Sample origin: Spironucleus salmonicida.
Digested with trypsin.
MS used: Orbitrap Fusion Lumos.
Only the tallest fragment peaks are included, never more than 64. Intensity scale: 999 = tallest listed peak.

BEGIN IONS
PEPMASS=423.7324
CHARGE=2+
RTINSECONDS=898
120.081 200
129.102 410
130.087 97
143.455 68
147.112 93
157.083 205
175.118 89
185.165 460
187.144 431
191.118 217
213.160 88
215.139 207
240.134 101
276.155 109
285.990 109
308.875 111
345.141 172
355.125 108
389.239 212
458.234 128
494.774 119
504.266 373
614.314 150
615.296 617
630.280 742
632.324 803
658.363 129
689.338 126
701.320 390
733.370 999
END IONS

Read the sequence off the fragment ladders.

The precursor sits at m/z 423.7324 with charge 2+, so the neutral mass is 845.450 Da.

y ladder (C-terminus first), start = water + proton (19.018):
y1 147.112: +128.094 = K
y2 276.155: +129.043 = E
y3 389.239: +113.084 = L/I
y4 504.266: +115.027 = D
y5 632.324: +128.058 = Q
y6 733.370: +101.046 = T
Step from the final y ion to the whole peptide (MH+): 113.09 = L/I

The match is LTQDIEK (calculated mass 845.449 Da). The masses do not tell L from I, so that choice is not read from the ladders.

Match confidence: secure, 99%
Ions assigned: 129.102 y1-H2O+, 130.087 y1-NH3+, 147.112 y1+, 187.144 a2+, 215.139 b2+, 276.155 y2+, 345.141 internal-TQD, 389.239 y3+, 504.266 y4+, 614.314 y5-H2O+, 615.296 y5-NH3+, 632.324 y5+, 733.370 y6+